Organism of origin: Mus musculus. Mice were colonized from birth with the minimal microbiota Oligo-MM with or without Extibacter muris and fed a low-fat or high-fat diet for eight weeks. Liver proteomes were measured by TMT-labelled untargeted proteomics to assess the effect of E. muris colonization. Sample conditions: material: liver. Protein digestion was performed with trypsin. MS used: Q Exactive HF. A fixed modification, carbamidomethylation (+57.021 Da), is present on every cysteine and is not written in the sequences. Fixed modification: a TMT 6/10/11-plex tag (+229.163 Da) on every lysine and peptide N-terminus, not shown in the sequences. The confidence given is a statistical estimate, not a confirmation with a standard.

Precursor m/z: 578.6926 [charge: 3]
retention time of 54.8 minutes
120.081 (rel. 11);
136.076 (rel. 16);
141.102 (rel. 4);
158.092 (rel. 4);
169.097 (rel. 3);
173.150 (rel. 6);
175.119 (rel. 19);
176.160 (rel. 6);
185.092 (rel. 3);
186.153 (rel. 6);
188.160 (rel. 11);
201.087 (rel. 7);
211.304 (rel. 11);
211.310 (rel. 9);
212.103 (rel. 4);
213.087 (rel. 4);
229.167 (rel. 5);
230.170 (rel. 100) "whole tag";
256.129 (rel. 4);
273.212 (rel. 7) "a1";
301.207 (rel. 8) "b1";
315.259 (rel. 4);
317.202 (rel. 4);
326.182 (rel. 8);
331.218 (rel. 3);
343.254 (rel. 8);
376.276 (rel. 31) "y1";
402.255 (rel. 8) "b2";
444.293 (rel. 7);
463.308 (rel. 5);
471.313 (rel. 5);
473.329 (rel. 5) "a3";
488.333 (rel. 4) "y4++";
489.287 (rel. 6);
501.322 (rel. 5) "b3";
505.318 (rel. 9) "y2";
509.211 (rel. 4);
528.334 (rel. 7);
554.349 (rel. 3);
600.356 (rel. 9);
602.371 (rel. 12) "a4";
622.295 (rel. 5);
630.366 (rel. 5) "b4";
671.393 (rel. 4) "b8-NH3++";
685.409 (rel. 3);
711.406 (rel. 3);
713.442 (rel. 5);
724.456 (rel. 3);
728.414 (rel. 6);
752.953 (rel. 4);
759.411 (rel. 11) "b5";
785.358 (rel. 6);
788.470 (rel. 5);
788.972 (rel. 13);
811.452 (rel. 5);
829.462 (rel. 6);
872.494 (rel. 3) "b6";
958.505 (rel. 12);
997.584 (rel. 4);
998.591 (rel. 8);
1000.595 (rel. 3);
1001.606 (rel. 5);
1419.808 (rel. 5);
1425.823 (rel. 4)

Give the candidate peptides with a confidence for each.
ATVEELKEK (very high, 99%)

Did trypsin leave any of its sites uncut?
1, C-terminal to K7.

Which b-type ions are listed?
b1, b2, b3, b4, b5 and b6.

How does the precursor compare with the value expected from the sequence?
The calculated m/z equals 578.6921; accordingly, the error equals +0.9 ppm.